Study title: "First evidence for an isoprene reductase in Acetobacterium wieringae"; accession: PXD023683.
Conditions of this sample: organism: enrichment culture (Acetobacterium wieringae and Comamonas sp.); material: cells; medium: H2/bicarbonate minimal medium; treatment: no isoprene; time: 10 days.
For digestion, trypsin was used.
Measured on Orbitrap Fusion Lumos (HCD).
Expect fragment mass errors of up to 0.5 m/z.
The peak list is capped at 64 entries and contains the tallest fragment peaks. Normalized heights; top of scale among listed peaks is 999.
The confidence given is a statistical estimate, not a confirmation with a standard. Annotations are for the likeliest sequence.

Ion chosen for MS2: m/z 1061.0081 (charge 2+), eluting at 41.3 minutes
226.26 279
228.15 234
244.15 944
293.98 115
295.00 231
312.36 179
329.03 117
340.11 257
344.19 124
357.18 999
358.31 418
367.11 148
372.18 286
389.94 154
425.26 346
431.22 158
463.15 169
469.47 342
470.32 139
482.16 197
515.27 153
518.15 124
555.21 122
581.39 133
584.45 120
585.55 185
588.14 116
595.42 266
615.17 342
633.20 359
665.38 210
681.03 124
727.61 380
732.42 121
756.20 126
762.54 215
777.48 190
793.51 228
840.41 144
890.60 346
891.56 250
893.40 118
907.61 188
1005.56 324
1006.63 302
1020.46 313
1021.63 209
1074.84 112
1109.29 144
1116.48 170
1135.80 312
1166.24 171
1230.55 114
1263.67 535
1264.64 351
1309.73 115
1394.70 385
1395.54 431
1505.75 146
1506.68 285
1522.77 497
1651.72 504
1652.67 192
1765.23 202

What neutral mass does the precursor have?
It comes to 2120.002 Da, via (m/z − 1.00728) × 2.

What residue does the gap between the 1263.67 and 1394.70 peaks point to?
Observed 131.03, residue mass 131.04, matched to methionine (M).

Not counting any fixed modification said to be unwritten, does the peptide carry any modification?
The answer is no.

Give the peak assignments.
226.26 is y2-H2O, 228.15 is b2, 244.15 is y2, 340.11 is b3-NH3, 357.18 is b3, 470.32 is b4 or y4, 581.39 is b5-H2O, 585.55 is y5, 732.42 is y6, 840.41 is b7-H2O, 890.60 is y8, 891.56 is y8 iso1, 1005.56 is y9, 1116.48 is b9, 1263.67 is y11, 1264.64 is y11 iso1, 1394.70 is y12, 1505.75 is y13-NH3, 1522.77 is y13, 1651.72 is y14 or b14

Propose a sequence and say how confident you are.
LNELEQMEEDGTFDLLPK
Probability: 0.99
Not ruled out: none

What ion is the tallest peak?
Ion: b3. m/z: 357.18. Corresponds to the first 3 residues (LNE), charge 1+.

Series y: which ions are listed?
y2, y5, y6, y8, y9, y11, y12 and y13.